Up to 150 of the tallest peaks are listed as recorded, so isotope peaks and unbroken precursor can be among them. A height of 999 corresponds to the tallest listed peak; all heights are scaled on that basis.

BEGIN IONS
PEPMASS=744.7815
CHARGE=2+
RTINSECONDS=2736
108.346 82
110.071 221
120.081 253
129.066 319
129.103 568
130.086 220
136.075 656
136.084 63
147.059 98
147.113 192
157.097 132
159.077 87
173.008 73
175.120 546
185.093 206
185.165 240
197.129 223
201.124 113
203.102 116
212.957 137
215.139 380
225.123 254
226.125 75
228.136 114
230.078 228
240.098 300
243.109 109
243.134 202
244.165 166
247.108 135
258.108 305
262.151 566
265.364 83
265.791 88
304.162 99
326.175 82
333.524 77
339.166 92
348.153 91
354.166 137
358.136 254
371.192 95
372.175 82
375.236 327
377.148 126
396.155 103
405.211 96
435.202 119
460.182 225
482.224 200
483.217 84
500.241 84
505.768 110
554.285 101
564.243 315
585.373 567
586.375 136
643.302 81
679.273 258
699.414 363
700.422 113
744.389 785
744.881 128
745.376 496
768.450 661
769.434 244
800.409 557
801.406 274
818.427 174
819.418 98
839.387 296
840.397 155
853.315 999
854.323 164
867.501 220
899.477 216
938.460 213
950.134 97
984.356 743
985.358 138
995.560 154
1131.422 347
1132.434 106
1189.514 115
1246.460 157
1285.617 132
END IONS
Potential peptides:
* GANDFMC(pam)DEMER: 99%
Elemental formula: C58H89N17O23S3
Backbone bonds with an ion: 10 of 11
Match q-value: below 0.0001
From protein: T-complex protein 1 subunit alpha (TCP1, Q32L40)
Species: Bos taurus
Precursor neutral mass: 1487.548 Da
Interpreted peaks:
853.315,y6+
984.356,y7+
175.120,y1+
1131.422,y8+
129.066,b2+
564.243,y4+
679.273,y5+
358.136,b4+
120.081,imm F
854.323,y6+ isotope
1246.460,y9+
985.358,y7+ isotope
377.148,internal-NDF
435.202,y3+
243.109,b3+
1132.434,y8+ isotope
304.162,y2+

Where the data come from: The material is from Bos taurus. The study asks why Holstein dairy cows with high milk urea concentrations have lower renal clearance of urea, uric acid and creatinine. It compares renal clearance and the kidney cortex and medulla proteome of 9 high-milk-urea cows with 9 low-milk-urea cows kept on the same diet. Conditions of this sample: strain: German Holstein; material: kidney cortex and medulla; medium: total mixed ration, 15% crude protein. Proteins were proteolysed with trypsin. Instrument: Q Exactive HF.